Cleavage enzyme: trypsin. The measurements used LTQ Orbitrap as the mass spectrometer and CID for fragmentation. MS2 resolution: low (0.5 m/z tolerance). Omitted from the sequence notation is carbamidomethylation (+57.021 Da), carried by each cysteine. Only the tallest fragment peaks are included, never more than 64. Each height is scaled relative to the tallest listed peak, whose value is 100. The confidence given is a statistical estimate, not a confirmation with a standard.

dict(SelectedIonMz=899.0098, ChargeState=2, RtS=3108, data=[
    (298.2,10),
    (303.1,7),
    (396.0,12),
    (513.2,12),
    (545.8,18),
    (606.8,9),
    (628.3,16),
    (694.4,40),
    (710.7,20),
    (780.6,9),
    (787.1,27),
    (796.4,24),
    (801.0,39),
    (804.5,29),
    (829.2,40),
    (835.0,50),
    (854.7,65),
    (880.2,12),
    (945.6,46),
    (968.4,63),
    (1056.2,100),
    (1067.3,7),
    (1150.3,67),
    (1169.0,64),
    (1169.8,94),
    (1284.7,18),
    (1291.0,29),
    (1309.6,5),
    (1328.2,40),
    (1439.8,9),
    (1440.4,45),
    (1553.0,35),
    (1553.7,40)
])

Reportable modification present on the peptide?
Modifications to report: none.

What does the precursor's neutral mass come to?
(m/z − 1.00728) × 2 = 1796.005 Da.

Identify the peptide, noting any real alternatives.
LGSTEEIVNILDVGIPK 99%

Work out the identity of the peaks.
y4-H2O (396.0) | y5 (513.2) | y6 (628.3) | y13-H2O++ (710.7) | b8 (829.2) | y8 (854.7) | y9 (968.4) | y10 (1067.3) | b11 (1169.8) | b12 (1284.7) | y12 (1309.6) | b14 (1440.4) | b15 (1553.7)

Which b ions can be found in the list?
b8, b11, b12, b14 and b15.

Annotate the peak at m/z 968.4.
The annotation at m/z 968.4 is y9, which stands for the last 9 residues (NILDVGIPK), charge 1+.